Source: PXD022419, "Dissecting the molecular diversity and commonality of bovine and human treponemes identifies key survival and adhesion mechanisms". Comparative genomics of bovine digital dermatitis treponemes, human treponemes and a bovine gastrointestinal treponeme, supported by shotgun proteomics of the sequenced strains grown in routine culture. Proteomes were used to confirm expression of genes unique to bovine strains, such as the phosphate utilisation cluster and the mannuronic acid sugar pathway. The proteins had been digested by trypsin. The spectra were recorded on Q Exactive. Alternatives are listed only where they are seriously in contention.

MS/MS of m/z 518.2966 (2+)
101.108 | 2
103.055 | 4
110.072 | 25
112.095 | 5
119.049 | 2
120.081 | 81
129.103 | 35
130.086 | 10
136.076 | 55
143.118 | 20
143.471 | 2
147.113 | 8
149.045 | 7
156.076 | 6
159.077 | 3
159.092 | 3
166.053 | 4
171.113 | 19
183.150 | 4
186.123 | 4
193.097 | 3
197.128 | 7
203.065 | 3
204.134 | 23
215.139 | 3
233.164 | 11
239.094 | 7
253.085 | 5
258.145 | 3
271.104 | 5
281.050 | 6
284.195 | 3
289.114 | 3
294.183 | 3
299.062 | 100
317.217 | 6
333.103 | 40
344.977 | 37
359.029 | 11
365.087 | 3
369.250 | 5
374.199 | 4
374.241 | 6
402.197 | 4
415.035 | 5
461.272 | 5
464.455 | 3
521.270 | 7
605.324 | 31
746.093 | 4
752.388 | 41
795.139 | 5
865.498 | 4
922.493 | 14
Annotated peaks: y1+ = 147.113, y2+ = 204.134, y3+ = 317.217, y4+ = 374.241, y5+ = 461.272, y7+ = 605.324, y8+ = 752.388, y10+ = 922.493, b2+ = 171.113, b3+ = 284.195, y1-H2O+ = 129.103, y1-NH3+ = 130.086, y2-H2O+ = 186.123, a2+ = 143.118, int. SGI = 258.145, int. SGSG = 289.114, immonium K = 101.108, immonium F = 120.081
First choice: LGIFSGSGIGK, 99%
Modifications: none
Formula: C47H78N12O14
Theoretical neutral mass: 1034.5760 Da
Backbone bonds with an ion: 9 of 10
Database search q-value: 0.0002
Protein match: Flagellum-specific ATP synthase (fliI, S6A1D2)
Residues: 162-172